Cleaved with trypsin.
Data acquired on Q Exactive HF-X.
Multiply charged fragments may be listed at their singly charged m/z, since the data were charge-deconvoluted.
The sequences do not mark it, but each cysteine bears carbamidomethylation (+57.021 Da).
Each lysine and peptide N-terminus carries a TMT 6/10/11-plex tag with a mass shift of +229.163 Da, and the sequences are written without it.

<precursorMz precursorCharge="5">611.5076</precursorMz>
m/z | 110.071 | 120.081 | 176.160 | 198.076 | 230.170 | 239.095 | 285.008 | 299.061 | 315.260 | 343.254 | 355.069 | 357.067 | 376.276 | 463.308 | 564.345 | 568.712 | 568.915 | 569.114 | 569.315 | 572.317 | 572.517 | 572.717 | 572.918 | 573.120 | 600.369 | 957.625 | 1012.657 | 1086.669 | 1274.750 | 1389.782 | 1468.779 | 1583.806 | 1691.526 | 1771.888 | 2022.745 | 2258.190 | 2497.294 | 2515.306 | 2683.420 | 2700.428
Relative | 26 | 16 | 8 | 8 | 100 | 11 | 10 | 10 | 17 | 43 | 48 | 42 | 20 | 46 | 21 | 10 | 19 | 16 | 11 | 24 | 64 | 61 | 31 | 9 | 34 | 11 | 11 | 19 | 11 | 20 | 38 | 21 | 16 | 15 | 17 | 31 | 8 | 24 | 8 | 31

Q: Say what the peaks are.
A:
376.276  y1
463.308  y2
600.369  y3
957.625  y4
1086.669  y5
343.254  b1
1012.657  b5
564.345  b6++
1274.750  b7
1389.782  b8
315.260  a1
110.071  imm(H)
120.081  imm(F)
230.170  whole tag

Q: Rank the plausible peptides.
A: IPNTKDFDS[Phospho]S[Phospho]EDEKHSK
ID confidence: confident, 99%

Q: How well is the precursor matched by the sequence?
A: The theoretical m/z is 611.5066, which gives an error of +1.6 ppm.